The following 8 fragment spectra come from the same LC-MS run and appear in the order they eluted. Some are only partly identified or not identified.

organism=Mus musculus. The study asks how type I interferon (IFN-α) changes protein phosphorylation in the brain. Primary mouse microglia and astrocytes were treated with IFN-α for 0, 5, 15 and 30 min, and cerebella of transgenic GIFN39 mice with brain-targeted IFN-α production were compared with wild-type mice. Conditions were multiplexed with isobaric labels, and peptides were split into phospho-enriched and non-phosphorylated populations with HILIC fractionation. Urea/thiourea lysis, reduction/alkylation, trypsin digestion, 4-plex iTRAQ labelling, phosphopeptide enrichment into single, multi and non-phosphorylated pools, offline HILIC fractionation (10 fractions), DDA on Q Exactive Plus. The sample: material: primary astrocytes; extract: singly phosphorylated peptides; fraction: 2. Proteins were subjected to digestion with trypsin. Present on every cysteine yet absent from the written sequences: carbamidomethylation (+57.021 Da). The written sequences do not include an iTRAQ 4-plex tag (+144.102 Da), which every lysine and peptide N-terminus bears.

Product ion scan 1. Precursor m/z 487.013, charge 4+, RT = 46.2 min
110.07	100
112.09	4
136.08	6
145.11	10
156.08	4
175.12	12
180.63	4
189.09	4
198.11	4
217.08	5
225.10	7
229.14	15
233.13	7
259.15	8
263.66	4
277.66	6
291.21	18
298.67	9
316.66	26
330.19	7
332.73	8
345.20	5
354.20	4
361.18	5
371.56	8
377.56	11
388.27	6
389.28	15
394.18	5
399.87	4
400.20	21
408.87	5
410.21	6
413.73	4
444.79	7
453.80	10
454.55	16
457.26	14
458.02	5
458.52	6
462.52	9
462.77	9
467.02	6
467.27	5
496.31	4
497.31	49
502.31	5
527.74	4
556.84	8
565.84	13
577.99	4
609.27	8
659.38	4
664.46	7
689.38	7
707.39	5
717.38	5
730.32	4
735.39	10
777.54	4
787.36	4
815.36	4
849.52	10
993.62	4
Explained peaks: 291.21 y1 | 664.46 y3 | 332.73 y3++ | 777.54 y4 | 389.28 y4++ | 453.80 y5++ | 993.62 y6 | 497.31 y6++ | 565.84 y7++ | 377.56 y7+++ | 815.36 b5 | 444.79 y5-H2O++ | 556.84 y7-H2O++ | 457.26 b3-H3PO4 | 229.14 b3-H3PO4++ | 277.66 b4-H3PO4++ | 717.38 b5-H3PO4 | 787.36 a5 | 462.52 precursor-H3PO4++++ | 189.09 internal SE-CO | 217.08 internal SE | 225.10 internal HS | 110.07 imm(H) | 112.09 imm(R-NH3) | 136.08 imm(Y) | 145.11 intact tag | 462.77 precursor-H3PO4++++ iso1
Peptide call: RSS(+79.97)PYHSELTKK
Posterior probability: 85%
Close rivals: RS(+79.97)SPYHSELTKK (confidence 15%)
Localization is not certain.
Matched intensity: 58%; Precursor neutral mass: 1944.023 Da

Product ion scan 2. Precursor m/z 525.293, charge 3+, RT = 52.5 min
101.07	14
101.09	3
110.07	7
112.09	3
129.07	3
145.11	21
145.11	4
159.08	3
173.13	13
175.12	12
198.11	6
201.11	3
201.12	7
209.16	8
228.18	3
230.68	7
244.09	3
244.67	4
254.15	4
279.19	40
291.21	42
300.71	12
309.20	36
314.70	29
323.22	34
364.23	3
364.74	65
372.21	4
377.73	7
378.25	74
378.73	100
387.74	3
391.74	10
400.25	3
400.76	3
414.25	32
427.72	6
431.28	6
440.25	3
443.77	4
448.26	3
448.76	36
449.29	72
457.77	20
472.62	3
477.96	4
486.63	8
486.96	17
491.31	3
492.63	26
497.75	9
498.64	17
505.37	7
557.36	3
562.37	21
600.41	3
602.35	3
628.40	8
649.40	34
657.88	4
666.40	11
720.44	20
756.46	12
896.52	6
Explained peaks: 291.21 y1 | 378.25 y2 | 449.29 y3 | 562.37 y4 | 649.40 y5 | 720.44 y6 | 209.16 b1++ | 244.67 b2++ | 427.72 b5++ | 431.28 y3-H2O | 557.36 b3-H3PO4 | 279.19 b3-H3PO4++ | 628.40 b4-H3PO4 | 314.70 b4-H3PO4++ | 756.46 b5-H3PO4 | 378.73 b5-H3PO4++ | 414.25 b6-H3PO4++ | 457.77 b7-H3PO4++ | 497.75 b7-H2O++ | 492.63 precursor-H3PO4+++ | 159.08 internal AS | 173.13 internal SL-CO | 201.12 internal SL | 101.07 imm(Q) | 145.11 intact tag
Peptide call: KAS(+79.97)AQASLASK
Posterior probability: 99%
Matched intensity: 63%; Precursor neutral mass: 1572.857 Da

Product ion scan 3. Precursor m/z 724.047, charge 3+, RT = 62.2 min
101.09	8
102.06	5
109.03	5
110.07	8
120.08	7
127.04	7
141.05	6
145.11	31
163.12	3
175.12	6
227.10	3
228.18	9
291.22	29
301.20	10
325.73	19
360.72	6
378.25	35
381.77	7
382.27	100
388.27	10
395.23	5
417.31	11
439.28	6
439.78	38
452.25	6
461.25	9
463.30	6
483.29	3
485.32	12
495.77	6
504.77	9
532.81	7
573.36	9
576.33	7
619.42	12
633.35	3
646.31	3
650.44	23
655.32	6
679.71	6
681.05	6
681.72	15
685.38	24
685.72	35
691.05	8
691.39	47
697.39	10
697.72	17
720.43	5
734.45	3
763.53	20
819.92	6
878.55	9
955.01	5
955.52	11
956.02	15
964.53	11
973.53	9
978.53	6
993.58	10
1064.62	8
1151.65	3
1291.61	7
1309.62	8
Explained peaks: 291.22 y1 | 378.25 y2 | 650.44 y3 | 325.73 y3++ | 763.53 y4 | 382.27 y4++ | 878.55 y5 | 439.78 y5++ | 993.58 y6 | 1064.62 y7 | 532.81 y7++ | 1151.65 y8 | 576.33 y8++ | 633.35 y9++ | 417.31 b1 | 573.36 b3-H3PO4 | 720.43 b4-H3PO4 | 360.72 b4-H3PO4++ | 461.25 b6-H3PO4++ | 504.77 b7-H3PO4++ | 1309.62 b10-H3PO4 | 655.32 b10-H3PO4++ | 691.39 precursor-H3PO4+++ | 120.08 imm(F) | 145.11 intact tag
Peptide call: KSS(+79.97)FSNSADDIKSK
Posterior probability: 50%
Close rivals: KS(+79.97)SFSNSADDIKSK (confidence 45%)
Localization is not certain.
Precursor neutral mass: 2169.119 Da

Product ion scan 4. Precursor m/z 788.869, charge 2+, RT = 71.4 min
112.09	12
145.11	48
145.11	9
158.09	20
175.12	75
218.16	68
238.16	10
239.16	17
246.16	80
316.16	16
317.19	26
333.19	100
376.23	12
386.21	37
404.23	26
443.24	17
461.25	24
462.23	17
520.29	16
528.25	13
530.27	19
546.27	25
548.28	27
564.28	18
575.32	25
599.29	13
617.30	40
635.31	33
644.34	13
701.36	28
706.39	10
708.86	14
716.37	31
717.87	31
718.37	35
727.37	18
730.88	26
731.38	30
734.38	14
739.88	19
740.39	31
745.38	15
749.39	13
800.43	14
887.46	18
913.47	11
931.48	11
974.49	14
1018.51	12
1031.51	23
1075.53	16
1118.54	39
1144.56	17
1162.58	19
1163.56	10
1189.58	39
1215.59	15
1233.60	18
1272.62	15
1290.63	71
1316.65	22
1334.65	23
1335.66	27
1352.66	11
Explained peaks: 175.12 y1 | 333.19 y3 | 462.23 y4 | 575.32 y5 | 246.16 b1 | 317.19 b2 | 404.23 b3 | 461.25 b4 | 548.28 b5 | 635.31 b6 | 734.38 b7 | 158.09 y1-NH3 | 316.16 y3-NH3 | 644.34 y6-H3PO4 | 745.38 y7-H3PO4 | 931.48 y9-H3PO4 | 1018.51 y10-H3PO4 | 1075.53 y11-H3PO4 | 1162.58 y12-H3PO4 | 1233.60 y13-H3PO4 | 386.21 b3-H2O | 443.24 b4-H2O | 530.27 b5-H2O | 617.30 b6-H2O | 716.37 b7-H2O | 218.16 a1 | 376.23 a3 | 520.29 a5 | 706.39 a7 | 739.88 precursor-H3PO4++ | 112.09 imm(R-NH3) | 145.11 intact tag | 740.39 precursor-H3PO4++ iso1
Peptide call: TASGSSVTS(+79.97)LEGTR
Posterior probability: 98%
Matched intensity: 59%; Precursor neutral mass: 1575.723 Da

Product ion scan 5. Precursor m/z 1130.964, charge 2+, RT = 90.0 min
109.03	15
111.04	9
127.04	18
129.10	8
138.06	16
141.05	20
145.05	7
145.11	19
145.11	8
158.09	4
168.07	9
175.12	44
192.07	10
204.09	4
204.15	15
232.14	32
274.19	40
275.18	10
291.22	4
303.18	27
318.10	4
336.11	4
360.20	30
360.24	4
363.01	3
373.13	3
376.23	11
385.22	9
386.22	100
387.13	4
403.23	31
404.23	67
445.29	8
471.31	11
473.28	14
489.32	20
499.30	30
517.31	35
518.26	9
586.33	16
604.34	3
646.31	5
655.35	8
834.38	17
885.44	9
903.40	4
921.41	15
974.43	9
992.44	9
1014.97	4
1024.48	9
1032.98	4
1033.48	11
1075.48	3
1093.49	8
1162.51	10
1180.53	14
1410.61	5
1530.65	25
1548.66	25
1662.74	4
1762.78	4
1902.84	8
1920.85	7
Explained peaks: 175.12 y1 | 274.19 y2 | 403.23 y3 | 518.26 y4 | 646.31 y5 | 834.38 y7 | 921.41 y8 | 992.44 y9 | 1093.49 y10 | 1180.53 y11 | 1410.61 y13 | 232.14 b1 | 303.18 b2 | 404.23 b3 | 517.31 b4 | 158.09 y1-NH3 | 385.22 y3-H2O | 903.40 y8-H2O | 974.43 y9-H2O | 1075.48 y10-H2O | 1162.51 y11-H2O | 386.22 b3-H2O | 499.30 b4-H2O | 586.33 b5-H3PO4 | 204.15 a1 | 275.18 a2 | 376.23 a3 | 489.32 a4 | 373.13 internal QDE | 145.11 intact tag
Peptide call: SATLS(+79.97)S(+79.97)TESTASGMQDEVR
Posterior probability: 40%
Close rivals: SATLSS(+79.97)T(+79.97)ESTASGMQDEVR (confidence 30%); SATLSS(+79.97)TES(+79.97)TASGMQDEVR (confidence 15%)
Localization is not certain.
Precursor neutral mass: 2259.913 Da

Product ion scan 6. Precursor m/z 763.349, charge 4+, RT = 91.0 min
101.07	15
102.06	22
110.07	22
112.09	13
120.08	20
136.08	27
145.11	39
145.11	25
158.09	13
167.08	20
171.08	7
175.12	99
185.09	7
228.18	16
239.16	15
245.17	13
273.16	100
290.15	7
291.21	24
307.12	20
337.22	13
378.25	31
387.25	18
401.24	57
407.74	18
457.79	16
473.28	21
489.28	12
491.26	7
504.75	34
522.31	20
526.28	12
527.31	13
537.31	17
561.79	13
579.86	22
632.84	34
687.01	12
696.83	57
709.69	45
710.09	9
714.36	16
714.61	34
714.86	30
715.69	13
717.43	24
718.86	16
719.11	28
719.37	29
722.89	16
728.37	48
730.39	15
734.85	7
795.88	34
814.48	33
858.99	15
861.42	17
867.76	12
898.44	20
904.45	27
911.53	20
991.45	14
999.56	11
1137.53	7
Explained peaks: 175.12 y1 | 290.15 y2 | 273.16 y4++ | 504.75 y8++ | 1137.53 y9 | 696.83 y12++ | 795.88 y14++ | 473.28 b3 | 158.09 y1-NH3 | 527.31 y4-H2O | 991.45 y8-NH3 | 728.37 b6-H3PO4 | 491.26 b8-H3PO4++ | 245.17 a1 | 101.07 imm(Q) | 102.06 imm(E) | 112.09 imm(R-NH3) | 136.08 imm(Y) | 145.11 intact tag
Peptide call: QSLGES(+79.97)PRTLS(+79.97)PTPSAEGYQDVRDR
Posterior probability: 65%
Close rivals: QSLGES(+79.97)PRT(+79.97)LSPTPSAEGYQDVRDR (confidence 10%); QSLGES(+79.97)PRTLSPT(+79.97)PSAEGYQDVRDR (confidence 10%)
Localization is not certain.
Precursor neutral mass: 3049.367 Da

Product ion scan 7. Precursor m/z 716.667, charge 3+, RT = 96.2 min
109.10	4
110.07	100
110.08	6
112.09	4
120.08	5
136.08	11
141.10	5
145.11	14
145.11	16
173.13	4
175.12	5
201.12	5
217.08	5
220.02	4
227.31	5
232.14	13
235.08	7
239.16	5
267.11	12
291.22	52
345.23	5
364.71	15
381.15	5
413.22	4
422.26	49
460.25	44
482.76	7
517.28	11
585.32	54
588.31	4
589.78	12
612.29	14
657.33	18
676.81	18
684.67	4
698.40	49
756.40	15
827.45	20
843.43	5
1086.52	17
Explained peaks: 291.22 y1 | 422.26 y2 | 585.32 y3 | 698.40 y4 | 827.45 y5 | 482.76 y6++ | 232.14 b1 | 345.23 b2 | 460.25 b3 | 517.28 b4 | 588.31 b5 | 657.33 b6-H3PO4 | 756.40 b7-H3PO4 | 843.43 b8-H3PO4 | 1086.52 b10-H3PO4 | 612.29 b11-H3PO4++ | 676.81 b12-H3PO4++ | 217.08 internal SE | 267.11 internal HE | 381.15 internal ENH | 110.07 imm(H) | 136.08 imm(Y) | 145.11 intact tag
Peptide call: SLDGAS(+79.97)VSENHEIYMK
Posterior probability: 90%
Close rivals: SLDGASVS(+79.97)ENHEIYMK (confidence 5%)
Localization is not certain.
Matched intensity: 83%; Precursor neutral mass: 2146.979 Da

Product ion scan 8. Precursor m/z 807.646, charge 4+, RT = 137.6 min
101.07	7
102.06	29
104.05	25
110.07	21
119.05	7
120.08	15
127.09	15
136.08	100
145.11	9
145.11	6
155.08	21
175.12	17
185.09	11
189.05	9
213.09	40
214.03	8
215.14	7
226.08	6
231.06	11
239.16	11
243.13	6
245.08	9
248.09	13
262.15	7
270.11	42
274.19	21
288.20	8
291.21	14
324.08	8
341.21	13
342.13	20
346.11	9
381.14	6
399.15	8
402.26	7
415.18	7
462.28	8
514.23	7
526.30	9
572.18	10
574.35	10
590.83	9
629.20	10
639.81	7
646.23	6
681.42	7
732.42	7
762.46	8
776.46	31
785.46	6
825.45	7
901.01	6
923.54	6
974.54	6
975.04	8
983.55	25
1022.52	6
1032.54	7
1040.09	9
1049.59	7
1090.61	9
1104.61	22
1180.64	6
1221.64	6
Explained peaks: 248.09 y2 | 646.23 y6 | 402.26 b2 | 639.81 b9++ | 825.45 b11++ | 1032.54 b15++ | 231.06 y2-NH3 | 572.18 y5-NH3 | 629.20 y6-NH3 | 681.42 b5-H3PO4 | 341.21 b5-H3PO4++ | 923.54 b7-H3PO4 | 462.28 b7-H3PO4++ | 526.30 b8-H3PO4++ | 1180.64 b9-H3PO4 | 590.83 b9-H3PO4++ | 776.46 b11-H3PO4++ | 983.55 b15-H3PO4++ | 1040.09 b16-H3PO4++ | 1104.61 b17-H3PO4++ | 270.11 internal GPD | 342.13 internal PDE | 399.15 internal GPDE | 415.18 internal PSTE | 101.07 imm(Q) | 102.06 imm(E) | 136.08 imm(Y) | 145.11 intact tag
Peptide call: RTPS(+79.97)LLEQEVKPSTELEYLGPDEND
Posterior probability: 85%
Close rivals: RT(+79.97)PSLLEQEVKPSTELEYLGPDEND (confidence 5%)
Localization is not certain.
Matched intensity: 53%; Precursor neutral mass: 3226.555 Da